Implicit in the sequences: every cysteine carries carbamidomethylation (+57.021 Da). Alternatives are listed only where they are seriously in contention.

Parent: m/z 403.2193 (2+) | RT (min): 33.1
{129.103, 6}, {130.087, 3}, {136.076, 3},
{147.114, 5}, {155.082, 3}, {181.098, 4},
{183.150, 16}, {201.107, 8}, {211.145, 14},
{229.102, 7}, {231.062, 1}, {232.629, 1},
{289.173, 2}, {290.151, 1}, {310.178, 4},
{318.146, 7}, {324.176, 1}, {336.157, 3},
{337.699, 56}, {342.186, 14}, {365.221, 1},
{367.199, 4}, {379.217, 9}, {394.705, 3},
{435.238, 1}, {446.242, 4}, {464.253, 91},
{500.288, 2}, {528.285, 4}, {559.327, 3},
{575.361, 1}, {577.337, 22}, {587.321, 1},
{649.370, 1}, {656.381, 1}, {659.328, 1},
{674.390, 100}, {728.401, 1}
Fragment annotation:
- y1 +K, 147.114
- y2 +Y, 310.178
- y3 +G, 367.199
- y4 +P, 464.253
- y4²⁺, 232.629
- y5 +L, 577.337
- y5²⁺, 289.173
- y6 +P, 674.390
- y6²⁺, 337.699
- b2 +MP, 229.102
- b3 +L, 342.186
- b6 +PGY, 659.328
- y1-H2O, 129.103
- y1-NH3, 130.087
- y4-H2O, 446.242
- b3-H2O, 324.176
- a2, 201.107
- precursor-NH3²⁺, 394.705
- internal PG, 155.082
- internal PL-CO, 183.150
- internal PL, 211.145
- internal PGY, 318.146
- internal PLPG, 365.221
- internal PLPGY, 528.285
- immonium Y, 136.076
Best match: MPLPGYK
Conf.: 0.99
Modified residues: none
Calculated monoisotopic mass: 804.4204 Da
Precursor error: +4.5 ppm
Matched intensity: 93%
Bonds covered: 6 of 6
From protein: Plastin-3 (PLS3, P13797)
Protein positions: 46-52
Precursor neutral mass: 804.424 Da

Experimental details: Material from Homo sapiens was analysed. Fragmentation by HCD.